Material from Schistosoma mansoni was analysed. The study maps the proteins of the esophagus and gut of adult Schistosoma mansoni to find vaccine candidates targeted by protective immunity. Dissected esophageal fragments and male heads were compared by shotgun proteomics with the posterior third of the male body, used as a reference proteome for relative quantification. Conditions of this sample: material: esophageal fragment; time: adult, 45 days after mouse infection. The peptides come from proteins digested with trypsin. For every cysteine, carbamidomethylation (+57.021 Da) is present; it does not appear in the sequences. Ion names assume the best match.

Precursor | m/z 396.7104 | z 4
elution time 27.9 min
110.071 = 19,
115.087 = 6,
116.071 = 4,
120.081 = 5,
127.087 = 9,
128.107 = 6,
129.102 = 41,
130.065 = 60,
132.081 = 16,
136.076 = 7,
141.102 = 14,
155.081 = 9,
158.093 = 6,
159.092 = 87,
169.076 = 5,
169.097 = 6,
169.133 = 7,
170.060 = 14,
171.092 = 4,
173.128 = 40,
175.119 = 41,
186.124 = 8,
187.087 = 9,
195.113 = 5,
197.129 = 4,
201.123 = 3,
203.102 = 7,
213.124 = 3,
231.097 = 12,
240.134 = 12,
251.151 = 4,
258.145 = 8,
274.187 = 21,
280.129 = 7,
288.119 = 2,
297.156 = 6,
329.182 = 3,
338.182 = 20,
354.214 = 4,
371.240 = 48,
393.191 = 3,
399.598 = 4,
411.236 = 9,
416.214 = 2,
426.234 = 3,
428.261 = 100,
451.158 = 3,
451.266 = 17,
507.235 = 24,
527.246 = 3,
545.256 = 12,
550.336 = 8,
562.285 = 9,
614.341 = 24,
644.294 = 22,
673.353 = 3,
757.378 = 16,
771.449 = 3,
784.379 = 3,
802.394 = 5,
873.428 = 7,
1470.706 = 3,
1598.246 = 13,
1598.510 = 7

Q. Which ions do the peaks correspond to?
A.
175.119  y1 +R
274.187  y2 +V
371.240  y3 +P
186.124  y3++
428.261  y4 +G
614.341  y5 +W
258.145  b2 +KE
416.214  b4 +SA
545.256  b5 +E
673.353  b6 +K
802.394  b7 +E
158.093  y1-NH3
354.214  y3-NH3
411.236  y4-NH3
240.134  b2-H2O
527.246  b5-H2O
784.379  b7-H2O
393.191  b7-NH3++
127.087  internal-GP-CO
141.102  internal-PA-CO
155.081  internal-GP
169.097  internal-PA
169.133  internal-PV-CO
197.129  internal-PV
288.119  internal-ESA
329.182  internal-AEK
426.234  internal-KEPA
159.092  W immonium

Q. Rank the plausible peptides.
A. {"KESAEKEPAWGPVR": "almost certain"}

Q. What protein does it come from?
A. Putative gelsolin (A0A5K4E9E9), residues 30 to 43; the same sequence is also encoded elsewhere (other genes: 1).

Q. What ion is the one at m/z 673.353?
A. That peak, m/z 673.353, is b6: the first 6 residues (KESAEK), charge 1+.